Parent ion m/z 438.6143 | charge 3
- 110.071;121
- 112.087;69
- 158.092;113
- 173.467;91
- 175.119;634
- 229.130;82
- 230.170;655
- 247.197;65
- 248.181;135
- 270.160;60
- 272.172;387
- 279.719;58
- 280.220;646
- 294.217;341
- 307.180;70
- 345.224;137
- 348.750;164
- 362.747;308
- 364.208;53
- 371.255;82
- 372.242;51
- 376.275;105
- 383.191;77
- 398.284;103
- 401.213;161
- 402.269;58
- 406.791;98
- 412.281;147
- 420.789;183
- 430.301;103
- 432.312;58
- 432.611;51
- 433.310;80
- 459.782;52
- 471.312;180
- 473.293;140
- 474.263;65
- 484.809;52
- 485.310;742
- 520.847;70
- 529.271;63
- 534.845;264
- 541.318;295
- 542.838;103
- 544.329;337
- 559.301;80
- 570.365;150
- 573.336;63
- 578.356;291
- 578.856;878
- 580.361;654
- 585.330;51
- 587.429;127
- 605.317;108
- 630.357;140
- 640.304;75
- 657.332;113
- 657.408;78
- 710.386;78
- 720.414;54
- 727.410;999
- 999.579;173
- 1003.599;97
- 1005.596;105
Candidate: (tmt)-K(tmt)PGVEVAR
How sure: firm, 99%
Next best: none close
Mods: a TMT 6/10/11-plex tag on the N-terminus and a TMT 6/10/11-plex tag on K1
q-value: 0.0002
Order taken from the database: none
Assigned peaks:
ion	m/z
y7	727.410
b5^2	485.310
tag ion	230.170
y1	175.119
b1^2	294.217
b6^2	534.845
b4^2	420.789
b7^2	570.365
y6	630.357
y3	345.224
b1	587.429
y1-NH3	158.092
b3^2	371.255
y2-NH3	229.130
y7-NH3	710.386
int PGVE	383.191
R-NH3 immonium	112.087
y4	474.263
y5	573.336
y7^2	364.208
precursor-H2O^3	432.611

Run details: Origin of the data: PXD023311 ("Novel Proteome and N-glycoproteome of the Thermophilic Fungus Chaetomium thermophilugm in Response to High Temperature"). Species: Thermochaetoides thermophila. Sample conditions: strain: CGMCC 3.17990; material: mycelium; medium: CCM medium; time: 3 days growth; temperature: 30, 50 and 55 °C mixed in one TMT set; fraction: 15. Protease for the digest: trypsin. Mass spectrometer: Q Exactive Plus. Fragmentation method: HCD.